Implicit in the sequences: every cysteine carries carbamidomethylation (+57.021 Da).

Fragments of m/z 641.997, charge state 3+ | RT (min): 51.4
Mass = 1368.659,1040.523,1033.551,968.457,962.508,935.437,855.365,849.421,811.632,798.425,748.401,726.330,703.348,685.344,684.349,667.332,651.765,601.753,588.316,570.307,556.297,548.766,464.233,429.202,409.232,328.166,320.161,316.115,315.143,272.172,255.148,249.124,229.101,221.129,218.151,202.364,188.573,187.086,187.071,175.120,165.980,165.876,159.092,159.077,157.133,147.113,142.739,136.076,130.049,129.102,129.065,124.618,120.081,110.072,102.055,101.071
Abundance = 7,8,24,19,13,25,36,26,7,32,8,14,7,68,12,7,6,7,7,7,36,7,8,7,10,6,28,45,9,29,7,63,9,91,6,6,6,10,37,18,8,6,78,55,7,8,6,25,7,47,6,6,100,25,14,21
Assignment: DAEIKPMVNQIEFHPR [near certain, 99%]
Modified residues: none; Molecular formula: C85H134N24O25S; Calculated monoisotopic mass: 1922.9673 Da; Precursor neutral mass: 1922.969 Da; Residues whose order the peaks leave open: D1-A2, P6-M7, N9-Q10
Assigned peaks:
101.071  imm Q
102.055  imm E
110.072  imm H
120.081  imm F
159.077  a_2
175.120  y_1
187.071  b_2
229.101  internal PM
255.148  y_2-NH3
272.172  y_2
316.115  b_3
409.232  y_3
429.202  b_4
556.297  y_4
570.307  y_9²⁺
667.332  y_5-H2O
684.349  y_11²⁺
685.344  y_5
748.401  y_12²⁺
798.425  y_6
1040.523  y_8
1368.659  b_12

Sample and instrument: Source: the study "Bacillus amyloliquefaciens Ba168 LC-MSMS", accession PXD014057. Material from Bacillus amyloliquefaciens was analysed. The sample: strain: Ba168 (CGMCC 6462); material: culture supernatant proteins; medium: inorganic nitrogen medium (glucose, ammonium sulfate); time: 72 h; extract: ammonium sulfate precipitate, tryptic digest. The protease here was trypsin. The spectra were recorded on Q Exactive.